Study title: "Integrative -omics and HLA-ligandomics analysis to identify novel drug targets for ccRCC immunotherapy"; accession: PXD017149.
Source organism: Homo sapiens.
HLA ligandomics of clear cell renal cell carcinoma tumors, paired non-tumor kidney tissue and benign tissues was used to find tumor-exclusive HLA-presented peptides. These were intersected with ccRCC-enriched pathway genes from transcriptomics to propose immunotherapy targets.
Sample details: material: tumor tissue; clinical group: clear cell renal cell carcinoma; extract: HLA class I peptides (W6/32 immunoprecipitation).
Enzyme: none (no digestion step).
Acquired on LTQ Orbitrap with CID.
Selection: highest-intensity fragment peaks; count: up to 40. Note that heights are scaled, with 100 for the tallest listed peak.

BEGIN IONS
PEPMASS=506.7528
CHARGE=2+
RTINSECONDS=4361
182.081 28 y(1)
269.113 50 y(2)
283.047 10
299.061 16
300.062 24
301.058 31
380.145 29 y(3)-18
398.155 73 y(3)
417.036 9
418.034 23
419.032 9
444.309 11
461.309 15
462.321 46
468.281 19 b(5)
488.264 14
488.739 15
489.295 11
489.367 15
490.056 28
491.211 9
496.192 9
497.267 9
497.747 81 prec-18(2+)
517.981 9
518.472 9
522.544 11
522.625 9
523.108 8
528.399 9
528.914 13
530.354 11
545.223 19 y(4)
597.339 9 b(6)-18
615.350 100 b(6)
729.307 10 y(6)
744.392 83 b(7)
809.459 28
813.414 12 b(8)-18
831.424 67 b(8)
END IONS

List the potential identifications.
LLGPSFESY (99%)

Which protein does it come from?
Endothelial PAS domain-containing protein 1 (EPAS1, Q99814), residues 826 to 834.

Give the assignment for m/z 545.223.
The m/z 545.223 peak is y(4), meaning the last 4 residues (FESY), charge 1+.

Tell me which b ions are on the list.
b5, b6, b7 and b8.